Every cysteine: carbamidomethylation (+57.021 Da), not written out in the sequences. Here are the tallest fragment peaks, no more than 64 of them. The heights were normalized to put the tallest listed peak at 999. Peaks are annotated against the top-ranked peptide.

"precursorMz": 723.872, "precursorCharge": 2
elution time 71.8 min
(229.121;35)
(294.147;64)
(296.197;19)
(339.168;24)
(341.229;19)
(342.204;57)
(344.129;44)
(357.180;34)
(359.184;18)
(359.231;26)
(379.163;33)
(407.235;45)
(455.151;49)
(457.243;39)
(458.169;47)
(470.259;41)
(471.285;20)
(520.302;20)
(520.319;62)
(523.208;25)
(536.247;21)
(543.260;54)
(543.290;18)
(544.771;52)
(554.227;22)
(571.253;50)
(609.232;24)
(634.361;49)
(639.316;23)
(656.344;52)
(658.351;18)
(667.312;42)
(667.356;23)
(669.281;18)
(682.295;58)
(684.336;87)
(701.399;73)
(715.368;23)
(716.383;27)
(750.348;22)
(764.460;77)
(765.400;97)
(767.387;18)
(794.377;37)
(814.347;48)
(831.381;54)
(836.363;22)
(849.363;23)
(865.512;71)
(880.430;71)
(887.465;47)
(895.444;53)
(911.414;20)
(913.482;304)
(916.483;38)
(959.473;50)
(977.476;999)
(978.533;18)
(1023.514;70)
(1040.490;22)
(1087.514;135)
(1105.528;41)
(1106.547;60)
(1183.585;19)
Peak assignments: 294.147 (y2) | 407.235 (y3) | 520.319 (y4) | 634.361 (y5) | 765.400 (y6) | 880.430 (y7) | 977.476 (y8) | 1105.528 (y9) | 229.121 (b2) | 342.204 (b3) | 470.259 (b4) | 1040.490 (b9) | 701.399 (y6-CH4SO) | 913.482 (y8-CH4SO) | 959.473 (y8-H2O) | 1087.514 (y9-H2O) | 715.368 (p-NH3²⁺) | 344.129 (int(PDM)) | 357.180 (int(DIQ)) | 458.169 (int(PDMN)) | 571.253 (int(PDMNL)) | 684.336 (int(PDMNLL))
Assignment: LDIQPDMNLLM[Oxidation]K
Assignment confidence: high
Modifications: oxidation on M11 | Backbone bonds with an ion: 9 of 11 | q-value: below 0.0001 | From protein: Serpin peptidase inhibitor, clade G (C1 inhibitor), member 1 (serping1, A0A8C9Z060) | Order not shown by the fragments: L1-D2, M11-K12

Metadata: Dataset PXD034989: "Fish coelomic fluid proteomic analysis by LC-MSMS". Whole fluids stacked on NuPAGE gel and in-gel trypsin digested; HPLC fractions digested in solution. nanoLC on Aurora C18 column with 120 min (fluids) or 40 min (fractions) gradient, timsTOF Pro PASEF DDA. The peptides result from digestion with trypsin. Acquisition was done on timsTOF Pro.